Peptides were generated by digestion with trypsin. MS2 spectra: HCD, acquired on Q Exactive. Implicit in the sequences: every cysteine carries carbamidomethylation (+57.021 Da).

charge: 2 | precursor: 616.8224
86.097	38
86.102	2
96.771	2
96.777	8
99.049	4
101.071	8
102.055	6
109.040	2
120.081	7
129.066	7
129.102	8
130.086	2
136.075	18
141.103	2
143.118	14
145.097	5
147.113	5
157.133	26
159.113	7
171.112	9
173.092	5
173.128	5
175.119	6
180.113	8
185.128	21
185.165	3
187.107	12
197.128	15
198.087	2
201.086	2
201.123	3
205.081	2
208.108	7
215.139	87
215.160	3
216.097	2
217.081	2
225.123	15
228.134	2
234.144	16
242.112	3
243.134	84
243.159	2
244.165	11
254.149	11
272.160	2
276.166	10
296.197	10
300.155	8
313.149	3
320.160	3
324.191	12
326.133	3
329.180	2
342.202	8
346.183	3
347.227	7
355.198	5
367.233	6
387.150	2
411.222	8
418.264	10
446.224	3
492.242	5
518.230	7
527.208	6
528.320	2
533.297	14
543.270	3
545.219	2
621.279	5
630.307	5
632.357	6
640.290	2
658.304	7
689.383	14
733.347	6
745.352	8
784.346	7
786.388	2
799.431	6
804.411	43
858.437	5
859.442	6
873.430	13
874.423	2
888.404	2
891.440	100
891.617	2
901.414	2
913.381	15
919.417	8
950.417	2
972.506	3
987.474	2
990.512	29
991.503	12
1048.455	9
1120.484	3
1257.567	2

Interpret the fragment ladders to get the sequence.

In neutral form, the 2+ precursor at m/z 616.8224 has a mass of 1231.630 Da.

y series, reading in from the C-terminus, initial value water plus a proton (19.018):
y1 147.113: +128.095 = K
y2 234.144: +87.031 = S
y3 347.227: +113.083 = L/I
y4 418.264: +71.037 = A
y5 533.297: +115.033 = D
y6 632.357: +99.060 = V
y7 689.383: +57.026 = G
y8 804.411: +115.028 = maybe D
y9 891.440: +87.029 = S
y10 990.512: +99.072 = V
Whole peptide (MH+) minus the last y ion: 242.13 = possibly E + L/I, or K + N (order not shown)

b ions read from the N-terminal end; the starting point is a proton (1.007):
b2 243.134: +242.127 = possibly E + L/I, or K + N (order not shown)
b3 342.202: +99.068 = V

These singly charged ions give only part of the sequence: [gap 242.127]VS[gap 115.028]GVDALSK. Leu and Ile weigh the same, so both are written L.

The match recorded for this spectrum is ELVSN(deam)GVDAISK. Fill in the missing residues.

Gap 242.127 -> EL (242.127)
Gap 115.028 -> N(deam) (115.027)
Its calculated mass is 1231.630 Da, and the precursor gives 1231.630.

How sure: 99%
Marked peaks:
  86.097 immonium L/I
  102.055 a1
  129.102 y1-H2O
  130.086 y1-NH3
  147.113 y1
  157.133 internal-AI-CO
  159.113 internal-VS-CO
  173.128 internal-IS-CO
  185.128 internal-AI
  187.107 internal-VS
  201.123 internal-IS
  215.139 a2
  225.123 b2-H2O
  234.144 y2
  243.134 b2
  254.149 internal-AIS-H2O
  272.160 internal-AIS
  300.155 internal-DAI
  324.191 b3-H2O
  342.202 b3
  347.227 y3
  387.150 internal-N(deam)GVD
  411.222 b4-H2O
  418.264 y4
  446.224 y9++
  533.297 y5
  632.357 y6
  689.383 y7
  786.388 y8-H2O
  804.411 y8
  873.430 y9-H2O
  874.423 y9-NH3
  891.440 y9
  972.506 y10-H2O
  990.512 y10